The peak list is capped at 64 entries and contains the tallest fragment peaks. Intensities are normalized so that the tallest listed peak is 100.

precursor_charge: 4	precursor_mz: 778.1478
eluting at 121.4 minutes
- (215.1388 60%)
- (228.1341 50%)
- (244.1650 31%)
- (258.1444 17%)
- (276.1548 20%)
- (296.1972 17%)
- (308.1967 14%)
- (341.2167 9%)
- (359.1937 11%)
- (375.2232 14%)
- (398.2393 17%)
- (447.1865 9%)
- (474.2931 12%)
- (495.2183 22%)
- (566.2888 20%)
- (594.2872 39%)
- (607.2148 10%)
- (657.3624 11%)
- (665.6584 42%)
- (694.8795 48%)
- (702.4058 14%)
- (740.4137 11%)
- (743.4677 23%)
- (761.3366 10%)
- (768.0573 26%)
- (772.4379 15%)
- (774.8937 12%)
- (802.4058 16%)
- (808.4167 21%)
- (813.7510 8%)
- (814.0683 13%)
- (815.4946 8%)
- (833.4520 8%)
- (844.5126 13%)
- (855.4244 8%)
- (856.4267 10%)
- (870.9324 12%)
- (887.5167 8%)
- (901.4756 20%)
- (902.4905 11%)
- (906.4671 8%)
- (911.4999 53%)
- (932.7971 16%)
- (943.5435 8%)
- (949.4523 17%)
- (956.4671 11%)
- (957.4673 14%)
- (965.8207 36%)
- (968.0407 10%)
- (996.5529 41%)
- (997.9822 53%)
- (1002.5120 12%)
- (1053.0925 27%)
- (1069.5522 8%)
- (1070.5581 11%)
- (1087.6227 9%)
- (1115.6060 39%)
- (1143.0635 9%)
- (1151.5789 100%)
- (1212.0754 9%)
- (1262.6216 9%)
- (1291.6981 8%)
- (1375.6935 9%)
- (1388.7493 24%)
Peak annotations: b2 = 215.1388 | y2-H2O = 258.1444 | y2 = 276.1548 | b3-H2O = 296.1972 | internal PPI = 308.1967 | internal QLV = 341.2167 | y3 = 375.2232 | internal PGYE = 447.1865 | y4 = 474.2931 | internal DELH = 495.2183 | internal PGYEC(cam) = 607.2148 | y17^3+ = 665.6584 | y12^2+ = 694.8795 | y6 = 702.4058 | y20^3+ = 768.0573 | y13^2+ = 774.8937 | b7 = 808.4167 | y7 = 815.4946 | y24^3+ = 932.7971 | y8 = 943.5435 | y16^2+ = 949.4523 | y25^3+ = 965.8207 | y17^2+ = 997.9822 | b9 = 1002.5120 | b10 = 1115.6060 | y20-NH3^2+ = 1143.0635 | y20^2+ = 1151.5789 | y11 = 1291.6981 | y12 = 1388.7493
Rank 1: LTVDELHPPIPGYEC(cam)PPNHQLVEVVEK (prob. 99%)
PTMs: carbamidomethylation on C15
Theoretical neutral mass: 3108.5590 Da
Error: +1.0 ppm
Bonds covered: 15 of 26
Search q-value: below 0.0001
Protein match: Acetylornithine deacetylase (argE, Q8X742)
Measured neutral mass: 3108.562 Da

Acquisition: Species in the dataset: Escherichia coli and Bacillus subtilis subsp. subtilis 6051-HGW. Experimental condition: strain: K12; material: cells; medium: M9 minimal medium with glucose; treatment: glucose-2-13C labeling; dose: 0% 13C2 glucose (natural abundance). Digestion of the proteins employed trypsin. Fragment spectra were generated by HCD and measured on Q Exactive Plus.